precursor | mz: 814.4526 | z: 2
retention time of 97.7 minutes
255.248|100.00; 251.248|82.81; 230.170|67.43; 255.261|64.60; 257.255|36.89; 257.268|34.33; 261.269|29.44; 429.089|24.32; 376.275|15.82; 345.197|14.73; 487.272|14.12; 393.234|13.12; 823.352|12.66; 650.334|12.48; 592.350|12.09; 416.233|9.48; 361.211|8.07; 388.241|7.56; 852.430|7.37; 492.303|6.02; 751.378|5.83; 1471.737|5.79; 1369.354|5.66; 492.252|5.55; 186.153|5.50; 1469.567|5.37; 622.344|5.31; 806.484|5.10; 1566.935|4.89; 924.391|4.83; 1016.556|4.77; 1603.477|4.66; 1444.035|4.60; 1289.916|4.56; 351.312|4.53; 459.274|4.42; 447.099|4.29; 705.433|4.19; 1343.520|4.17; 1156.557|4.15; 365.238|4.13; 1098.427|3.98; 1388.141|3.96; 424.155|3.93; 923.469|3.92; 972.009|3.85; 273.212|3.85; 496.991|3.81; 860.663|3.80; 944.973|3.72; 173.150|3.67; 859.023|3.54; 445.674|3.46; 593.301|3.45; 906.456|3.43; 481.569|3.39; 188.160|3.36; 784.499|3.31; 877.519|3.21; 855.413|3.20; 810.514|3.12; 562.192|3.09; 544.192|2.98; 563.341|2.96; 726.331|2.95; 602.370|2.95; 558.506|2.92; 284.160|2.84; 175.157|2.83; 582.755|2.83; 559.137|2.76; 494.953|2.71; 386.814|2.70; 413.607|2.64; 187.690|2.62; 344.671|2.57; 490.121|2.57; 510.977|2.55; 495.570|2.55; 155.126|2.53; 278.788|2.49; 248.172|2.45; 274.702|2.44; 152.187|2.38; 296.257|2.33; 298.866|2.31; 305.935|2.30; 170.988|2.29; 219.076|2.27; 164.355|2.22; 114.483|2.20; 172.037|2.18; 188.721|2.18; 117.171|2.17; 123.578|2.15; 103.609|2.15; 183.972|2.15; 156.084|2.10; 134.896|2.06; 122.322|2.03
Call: [TMT6plex]-DAAYTTALSEK[TMT6plex] - high
Calculated mass: 1626.8870 Da | Explained intensity: 22% | Bond coverage: 9 of 10 | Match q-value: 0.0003 | Observed mass: 1626.891 Da
Fragment ions: intact tag (230.170), b1+ (345.197), y1+ (376.275), a2+ (388.241), b2+ (416.233), a3+ (459.274), b3+ (487.272), y3+ (592.350), b4+ (650.334), y4+ (705.433), b5+ (751.378), b6+ (852.430), y6+ (877.519), b7+ (923.469)

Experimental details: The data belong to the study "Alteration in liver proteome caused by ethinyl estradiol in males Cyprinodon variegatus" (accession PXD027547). The origin of the sample is Cyprinodon variegatus. Experimental condition: run type: fraction series; material: liver; sex: male; TMT mix: 5 ethinyl estradiol 100 ng/L pools and 5 solvent control (DMSO) pools; time: 7 days exposure. Protease for the digest: trypsin. Measured on LTQ Orbitrap Elite.